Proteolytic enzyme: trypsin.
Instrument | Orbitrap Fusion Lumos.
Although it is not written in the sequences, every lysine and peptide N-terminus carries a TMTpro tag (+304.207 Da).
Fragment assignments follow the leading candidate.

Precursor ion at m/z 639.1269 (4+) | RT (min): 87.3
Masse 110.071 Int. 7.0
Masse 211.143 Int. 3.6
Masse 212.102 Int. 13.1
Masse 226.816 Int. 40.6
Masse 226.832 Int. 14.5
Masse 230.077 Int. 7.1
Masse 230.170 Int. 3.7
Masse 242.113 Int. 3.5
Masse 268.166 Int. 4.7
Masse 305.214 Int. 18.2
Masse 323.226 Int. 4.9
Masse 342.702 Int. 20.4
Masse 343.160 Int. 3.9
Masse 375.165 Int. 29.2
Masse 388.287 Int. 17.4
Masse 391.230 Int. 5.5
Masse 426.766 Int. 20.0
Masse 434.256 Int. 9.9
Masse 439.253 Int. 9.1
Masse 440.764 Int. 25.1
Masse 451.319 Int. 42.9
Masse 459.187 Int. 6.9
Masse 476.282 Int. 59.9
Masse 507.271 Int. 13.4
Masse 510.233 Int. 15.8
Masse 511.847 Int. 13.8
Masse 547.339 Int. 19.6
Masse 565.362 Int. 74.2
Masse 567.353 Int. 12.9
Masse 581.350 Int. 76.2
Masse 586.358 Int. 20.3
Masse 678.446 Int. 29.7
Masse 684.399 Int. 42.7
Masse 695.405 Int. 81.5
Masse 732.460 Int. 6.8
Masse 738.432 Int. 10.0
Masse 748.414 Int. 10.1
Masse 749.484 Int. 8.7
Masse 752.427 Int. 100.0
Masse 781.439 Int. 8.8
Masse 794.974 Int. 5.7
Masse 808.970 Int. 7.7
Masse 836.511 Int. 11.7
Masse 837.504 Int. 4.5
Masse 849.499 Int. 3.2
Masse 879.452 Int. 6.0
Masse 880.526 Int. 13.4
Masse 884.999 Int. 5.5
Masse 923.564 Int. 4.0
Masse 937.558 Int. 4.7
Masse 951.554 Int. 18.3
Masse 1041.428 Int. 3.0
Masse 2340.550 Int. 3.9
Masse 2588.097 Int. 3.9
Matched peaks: 451.319 y1 +K; 565.362 y2 +N; 678.446 y3 +L; 749.484 y4 +A; 836.511 y5 +S; 937.558 y6 +T; 434.256 b1 +E; 547.339 b2 +L; 684.399 b3 +H; 342.702 b3^2; 391.230 b4^2 +P; 880.526 b5 +V; 440.764 b5^2; 951.554 b6 +A; 476.282 b6^2; 581.350 b8^2 +PL; 695.405 b10^2 +LD; 752.427 b11^2 +N; 808.970 b12^2 +L; 732.460 y4-17; 923.564 a6; 211.143 internal-PL; 230.077 internal-DN; 268.166 internal-PVA; 343.160 internal-LDN; 439.253 internal-PLLD; 110.071 H immonium; 305.214 tag ion
Peptide call: ELHPVAPLLDNLTSALNK (confidence 99%)
Mods: only the fixed ones; Calculated monoisotopic mass: 2552.4823 Da; Precursor mass error: -1.5 ppm; Share of listed intensity explained: 71%; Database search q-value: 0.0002; Measured neutral mass: 2552.478 Da; Order not shown by the fragments: P7-L8, L9-D10